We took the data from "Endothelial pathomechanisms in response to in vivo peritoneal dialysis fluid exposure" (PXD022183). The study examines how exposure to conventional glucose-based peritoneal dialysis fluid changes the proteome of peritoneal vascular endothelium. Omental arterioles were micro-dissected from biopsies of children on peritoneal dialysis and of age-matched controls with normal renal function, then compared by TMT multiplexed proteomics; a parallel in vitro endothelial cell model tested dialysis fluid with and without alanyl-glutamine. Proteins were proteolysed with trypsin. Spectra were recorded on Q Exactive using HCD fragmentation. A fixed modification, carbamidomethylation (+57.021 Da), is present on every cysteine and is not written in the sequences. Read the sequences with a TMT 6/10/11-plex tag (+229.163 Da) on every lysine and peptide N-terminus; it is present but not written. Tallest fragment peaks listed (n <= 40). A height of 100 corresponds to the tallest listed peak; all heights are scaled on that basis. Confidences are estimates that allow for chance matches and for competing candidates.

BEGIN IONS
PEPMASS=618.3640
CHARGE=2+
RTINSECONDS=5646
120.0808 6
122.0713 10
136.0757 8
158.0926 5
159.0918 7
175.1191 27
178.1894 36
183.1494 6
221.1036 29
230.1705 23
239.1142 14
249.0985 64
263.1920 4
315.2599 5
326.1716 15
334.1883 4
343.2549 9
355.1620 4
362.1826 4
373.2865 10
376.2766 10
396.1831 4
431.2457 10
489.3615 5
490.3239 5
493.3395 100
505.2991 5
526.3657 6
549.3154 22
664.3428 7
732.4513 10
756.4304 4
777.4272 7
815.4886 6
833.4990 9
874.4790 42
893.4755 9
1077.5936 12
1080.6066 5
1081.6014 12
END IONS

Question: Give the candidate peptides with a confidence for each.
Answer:
  LFELTVER: 98%

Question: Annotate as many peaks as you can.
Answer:
120.0808 → immonium F
158.0926 → y1-NH3
175.1191 → y1
230.1705 → whole tag
315.2599 → a1
343.2549 → b1
490.3239 → b2
732.4513 → b4
815.4886 → b5-H2O
833.4990 → b5
893.4755 → y7